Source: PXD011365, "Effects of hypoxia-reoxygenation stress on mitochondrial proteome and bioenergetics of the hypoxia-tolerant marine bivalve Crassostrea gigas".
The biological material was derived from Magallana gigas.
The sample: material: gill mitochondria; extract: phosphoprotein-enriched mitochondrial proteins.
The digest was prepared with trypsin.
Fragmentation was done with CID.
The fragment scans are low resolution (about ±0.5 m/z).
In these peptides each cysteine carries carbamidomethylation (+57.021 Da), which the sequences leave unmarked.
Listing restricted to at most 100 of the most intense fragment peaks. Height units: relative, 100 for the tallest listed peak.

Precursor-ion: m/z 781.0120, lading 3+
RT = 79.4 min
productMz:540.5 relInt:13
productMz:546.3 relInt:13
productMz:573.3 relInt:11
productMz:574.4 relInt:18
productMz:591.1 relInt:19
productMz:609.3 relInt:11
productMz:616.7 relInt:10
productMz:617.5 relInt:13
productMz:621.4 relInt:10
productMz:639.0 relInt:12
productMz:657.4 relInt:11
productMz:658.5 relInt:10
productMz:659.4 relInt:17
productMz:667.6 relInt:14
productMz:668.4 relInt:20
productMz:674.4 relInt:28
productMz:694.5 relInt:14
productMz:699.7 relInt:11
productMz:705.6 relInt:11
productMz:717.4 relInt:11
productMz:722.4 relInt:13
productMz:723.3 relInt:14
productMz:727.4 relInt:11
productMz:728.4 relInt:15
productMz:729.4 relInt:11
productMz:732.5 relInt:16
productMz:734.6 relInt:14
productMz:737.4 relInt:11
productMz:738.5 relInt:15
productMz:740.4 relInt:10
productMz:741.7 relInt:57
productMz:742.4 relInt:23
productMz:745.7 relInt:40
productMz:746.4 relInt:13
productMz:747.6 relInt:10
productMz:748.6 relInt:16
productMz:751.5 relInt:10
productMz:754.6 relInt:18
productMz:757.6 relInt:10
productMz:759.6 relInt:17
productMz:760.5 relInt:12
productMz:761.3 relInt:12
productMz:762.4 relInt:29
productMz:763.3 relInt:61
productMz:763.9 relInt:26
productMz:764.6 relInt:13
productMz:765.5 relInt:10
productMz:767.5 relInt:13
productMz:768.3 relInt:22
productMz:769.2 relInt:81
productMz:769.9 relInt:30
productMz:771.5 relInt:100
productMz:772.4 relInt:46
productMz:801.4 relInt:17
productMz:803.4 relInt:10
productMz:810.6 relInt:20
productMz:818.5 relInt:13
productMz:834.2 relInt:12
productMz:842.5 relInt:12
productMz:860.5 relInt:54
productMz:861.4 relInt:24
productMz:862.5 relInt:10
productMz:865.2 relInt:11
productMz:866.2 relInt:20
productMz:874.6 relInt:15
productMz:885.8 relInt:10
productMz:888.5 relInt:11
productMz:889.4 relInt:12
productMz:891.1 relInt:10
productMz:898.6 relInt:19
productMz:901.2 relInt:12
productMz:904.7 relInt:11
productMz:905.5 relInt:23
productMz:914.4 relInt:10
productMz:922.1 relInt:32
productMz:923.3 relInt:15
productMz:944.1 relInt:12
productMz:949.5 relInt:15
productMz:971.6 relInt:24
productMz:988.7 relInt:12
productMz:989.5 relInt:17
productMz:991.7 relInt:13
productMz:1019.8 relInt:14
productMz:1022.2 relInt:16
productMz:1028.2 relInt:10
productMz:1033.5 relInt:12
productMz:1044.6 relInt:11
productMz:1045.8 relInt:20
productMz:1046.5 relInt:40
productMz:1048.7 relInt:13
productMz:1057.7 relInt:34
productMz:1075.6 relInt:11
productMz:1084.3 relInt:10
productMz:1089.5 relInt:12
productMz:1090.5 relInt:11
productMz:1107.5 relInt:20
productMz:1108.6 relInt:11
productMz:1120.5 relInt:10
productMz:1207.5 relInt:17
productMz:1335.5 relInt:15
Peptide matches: {"YSDDIQHTFSTGEGEQEIER": "99%"}
Calculated mass: 2340.0142 Da
Precursor error: -0.0 ppm
Explained intensity: 22%
Taxon: Magallana gigas
Order taken from the database: Y1-D3, D4-I5, H7-F9, E17-R20
Explained peaks:
546.3 → y4
674.4 → y5
803.4 → y6
860.5 → y7
989.5 → y8
1046.5 → y9
574.4 → y10 2+
810.6 → y14 2+
874.6 → y15 2+
988.7 → y17 2+
722.4 → b6
1107.5 → b9
769.9 → b14 2+
898.6 → b16 2+
741.7 → b13 2+ or y13 2+
1089.5 → y19 2+ or b9-H2O
861.4 → y7 M+1
1108.6 → b9 M+1